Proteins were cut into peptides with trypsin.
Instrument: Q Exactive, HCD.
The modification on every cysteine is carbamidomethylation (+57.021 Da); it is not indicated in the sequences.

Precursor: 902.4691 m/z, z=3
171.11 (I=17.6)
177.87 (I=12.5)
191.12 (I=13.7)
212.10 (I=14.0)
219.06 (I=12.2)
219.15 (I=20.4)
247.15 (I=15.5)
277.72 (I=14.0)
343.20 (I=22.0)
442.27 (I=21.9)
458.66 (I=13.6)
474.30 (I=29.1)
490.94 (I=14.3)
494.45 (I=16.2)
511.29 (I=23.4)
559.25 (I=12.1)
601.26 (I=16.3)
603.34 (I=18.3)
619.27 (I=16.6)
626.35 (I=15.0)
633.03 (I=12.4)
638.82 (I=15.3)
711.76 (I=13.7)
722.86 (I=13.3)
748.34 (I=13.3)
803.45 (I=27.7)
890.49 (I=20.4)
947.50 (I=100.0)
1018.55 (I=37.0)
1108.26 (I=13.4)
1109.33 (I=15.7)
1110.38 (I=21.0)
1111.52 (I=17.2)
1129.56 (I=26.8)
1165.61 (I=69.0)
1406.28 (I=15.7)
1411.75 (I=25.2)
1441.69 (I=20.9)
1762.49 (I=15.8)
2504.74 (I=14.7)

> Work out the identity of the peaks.
ion	m/z
b2	171.11
internal FV-CO	219.15
internal FV	247.15
internal ASAL	343.20
b5	442.27
y4	474.30
b6-H2O	511.29
y5	603.34
internal PYEQT	619.27
b7	626.35
y7	803.45
y8	890.49
y9	947.50
y10	1018.55
b11-H2O	1129.56
y11	1165.61
y13	1411.75
b13	1441.69

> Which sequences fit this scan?
VASALSPYEQTFFVFAGSSLEDVLK, probability 0.99

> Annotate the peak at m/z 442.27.
m/z 442.27 corresponds to b5, i.e. the first 5 residues (VASAL), charge 1+.